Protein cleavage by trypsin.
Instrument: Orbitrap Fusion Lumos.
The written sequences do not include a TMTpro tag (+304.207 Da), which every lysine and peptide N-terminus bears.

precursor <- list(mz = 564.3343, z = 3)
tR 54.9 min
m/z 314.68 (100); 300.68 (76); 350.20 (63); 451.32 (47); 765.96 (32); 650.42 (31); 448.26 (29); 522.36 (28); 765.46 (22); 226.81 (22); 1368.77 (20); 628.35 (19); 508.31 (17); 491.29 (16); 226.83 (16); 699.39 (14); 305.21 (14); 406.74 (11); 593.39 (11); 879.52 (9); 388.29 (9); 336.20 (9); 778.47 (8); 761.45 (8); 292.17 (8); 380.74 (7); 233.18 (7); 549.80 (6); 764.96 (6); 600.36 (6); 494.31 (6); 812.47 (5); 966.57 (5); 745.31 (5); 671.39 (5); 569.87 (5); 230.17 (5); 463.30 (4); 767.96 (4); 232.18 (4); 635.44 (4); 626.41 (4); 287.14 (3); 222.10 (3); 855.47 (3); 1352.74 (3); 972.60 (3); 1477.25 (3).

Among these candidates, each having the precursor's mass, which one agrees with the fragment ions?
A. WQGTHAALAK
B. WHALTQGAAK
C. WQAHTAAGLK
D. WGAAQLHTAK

B
b and y ion matches: 5 for A, 14 for B, 2 for C and 4 for D.

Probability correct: 0.99
Peaks accounted for:
ion	m/z
int TQG	287.14
cleaved tag	305.21
b_2^2	314.68
b_3^2	350.20
b_4^2	406.74
b_5-18^2	448.26
y_1	451.32
a_1	463.30
b_1	491.29
y_2	522.36
b_7^2	549.80
y_3	593.39
a_2	600.36
b_2	628.35
y_4	650.42
a_3	671.39
b_3	699.39
y_5-17	761.45
y_5	778.47
b_4	812.47
y_6	879.52